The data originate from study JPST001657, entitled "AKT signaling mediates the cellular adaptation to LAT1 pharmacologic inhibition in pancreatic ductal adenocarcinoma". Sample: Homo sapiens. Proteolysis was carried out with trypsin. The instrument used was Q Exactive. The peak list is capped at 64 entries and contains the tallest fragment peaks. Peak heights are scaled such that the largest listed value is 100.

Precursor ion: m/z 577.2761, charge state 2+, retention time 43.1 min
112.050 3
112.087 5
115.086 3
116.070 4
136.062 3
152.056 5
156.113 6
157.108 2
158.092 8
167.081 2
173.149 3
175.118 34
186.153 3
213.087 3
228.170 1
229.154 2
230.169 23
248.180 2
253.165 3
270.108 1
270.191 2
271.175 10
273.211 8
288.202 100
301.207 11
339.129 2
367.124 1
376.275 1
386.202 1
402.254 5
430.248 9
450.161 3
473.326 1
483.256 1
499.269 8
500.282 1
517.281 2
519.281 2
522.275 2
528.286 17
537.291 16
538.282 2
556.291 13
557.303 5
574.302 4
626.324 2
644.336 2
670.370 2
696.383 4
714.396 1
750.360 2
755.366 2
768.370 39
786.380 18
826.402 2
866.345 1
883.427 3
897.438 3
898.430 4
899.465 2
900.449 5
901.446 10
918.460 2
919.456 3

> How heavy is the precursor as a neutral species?
1152.538 Da [(m/z − 1.00728) × 2].

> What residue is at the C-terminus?
That is arginine (R).

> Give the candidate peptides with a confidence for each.
(+229.16)-AES(+79.97)GPDLR
Confidence: confident

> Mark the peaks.
175.118	y1
288.202	y2
500.282	y4
557.303	y5
301.207	b1
430.248	b2
866.345	b6
157.108	y1-H2O
158.092	y1-NH3
270.191	y2-H2O
271.175	y2-NH3
386.202	y3-NH3
483.256	y4-NH3
626.324	y6-H3PO4
755.366	y7-H3PO4
499.269	b3-H3PO4
556.291	b4-H3PO4
768.370	b6-H3PO4
273.211	a1
402.254	a2
528.286	precursor-H3PO4^2
213.087	int PD
270.108	int GPD
112.087	immonium R-NH3
230.169	whole tag